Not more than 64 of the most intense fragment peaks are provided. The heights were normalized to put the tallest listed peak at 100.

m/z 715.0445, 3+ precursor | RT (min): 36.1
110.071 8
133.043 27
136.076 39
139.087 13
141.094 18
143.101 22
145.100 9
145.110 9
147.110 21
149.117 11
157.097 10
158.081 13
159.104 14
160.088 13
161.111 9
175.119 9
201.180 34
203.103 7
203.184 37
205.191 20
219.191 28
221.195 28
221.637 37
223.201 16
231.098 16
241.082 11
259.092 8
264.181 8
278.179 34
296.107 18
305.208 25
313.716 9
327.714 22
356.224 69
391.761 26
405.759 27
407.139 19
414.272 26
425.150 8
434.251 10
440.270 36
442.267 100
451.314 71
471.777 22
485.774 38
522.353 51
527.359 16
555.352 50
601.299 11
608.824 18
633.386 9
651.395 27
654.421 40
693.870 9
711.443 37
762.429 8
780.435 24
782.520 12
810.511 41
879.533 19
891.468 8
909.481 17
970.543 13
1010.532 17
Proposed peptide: (itraq8)-HLVGVC(cam)YTEEEAK(itraq8) (99%)
Modified residues: an iTRAQ 8-plex tag on the N-terminus, carbamidomethylation on C6 and an iTRAQ 8-plex tag on K13; Calculated monoisotopic mass: 2142.1241 Da; Mass error: -5.8 ppm; Matched intensity: 63%
Peak assignments:
- 451.31: y1
- 522.35: y2
- 651.40: y3
- 780.44: y4
- 909.48: y5
- 1010.53: y6
- 442.27: b1
- 221.64: b1++
- 555.35: b2
- 278.18: b2++
- 654.42: b3
- 327.71: b3++
- 711.44: b4
- 356.22: b4++
- 810.51: b5
- 405.76: b5++
- 970.54: b6
- 485.77: b6++
- 633.39: y3-H2O
- 762.43: y4-H2O
- 891.47: y5-H2O
- 608.82: b8-H2O++
- 414.27: a1
- 527.36: a2
- 782.52: a5
- 157.10: int VG
- 203.10: int TE-CO
- 231.10: int TE
- 241.08: int EE-H2O
- 259.09: int EE
- 110.07: H immonium
- 133.04: C(cam) immonium
- 136.08: Y immonium

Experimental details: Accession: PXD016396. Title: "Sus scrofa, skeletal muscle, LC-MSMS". Sampled organism(s): Sus scrofa domesticus. Sample conditions: run type: fraction series; strain: Duroc x Landrace x Large White crossbred; material: longissimus dorsi skeletal muscle; multiplexed diets: control (1.31% lysine), lysine deficiency (0.83% lysine), lysine rescue, pooled reference; fraction: 8. Peptides were produced with trypsin as the protease. Fragmentation by HCD; spectra measured on Orbitrap Fusion.